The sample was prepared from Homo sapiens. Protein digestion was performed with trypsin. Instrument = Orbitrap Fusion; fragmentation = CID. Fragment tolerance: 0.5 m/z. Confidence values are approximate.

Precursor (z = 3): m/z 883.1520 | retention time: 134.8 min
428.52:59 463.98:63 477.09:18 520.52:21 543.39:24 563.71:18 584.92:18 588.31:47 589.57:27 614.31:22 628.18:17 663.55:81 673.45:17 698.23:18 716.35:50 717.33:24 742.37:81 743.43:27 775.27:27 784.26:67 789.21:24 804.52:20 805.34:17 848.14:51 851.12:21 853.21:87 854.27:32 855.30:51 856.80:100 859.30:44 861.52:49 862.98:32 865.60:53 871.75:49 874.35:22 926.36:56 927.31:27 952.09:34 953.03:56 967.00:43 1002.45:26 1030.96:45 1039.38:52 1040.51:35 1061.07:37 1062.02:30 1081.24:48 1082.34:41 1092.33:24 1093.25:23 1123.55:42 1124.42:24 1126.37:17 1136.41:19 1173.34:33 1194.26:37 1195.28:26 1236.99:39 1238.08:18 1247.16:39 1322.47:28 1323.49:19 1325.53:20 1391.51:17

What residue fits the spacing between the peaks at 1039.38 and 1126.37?
The step is 86.99; serine (S) has residue mass 87.03 and matches it.

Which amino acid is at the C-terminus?
Arginine, written R.

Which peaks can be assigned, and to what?
y5 = 588.31; b4 = 614.31; b11++ = 663.55; y6-H2O = 698.23; y6 = 716.35; y6 13C = 717.33; b5 = 742.37; b5 13C = 743.43; b13++ = 784.26; b14++ = 848.14; y7 = 853.21; y7 13C = 854.27; b6 = 855.30; y15++ = 861.52; b7 = 926.36; b7 13C = 927.31; y8 = 952.09; b16++ = 967.00; b17++ = 1030.96; b8 = 1039.38; b8 13C = 1040.51; y9 = 1081.24; y9 13C = 1082.34; b19++ = 1123.55; b9 = 1126.37; b20++ = 1173.34; y10 = 1194.26; y10 13C = 1195.28; b21++ = 1236.99; y11 = 1322.47; y11 13C = 1323.49; b11 = 1325.53

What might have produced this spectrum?
[+229.1629]-ELAAQLALSQAQLEVHQGEVQR, 99%

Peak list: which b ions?
b4, b5, b6, b7, b8, b9, b11, b13, b14, b16, b17, b19, b20 and b21.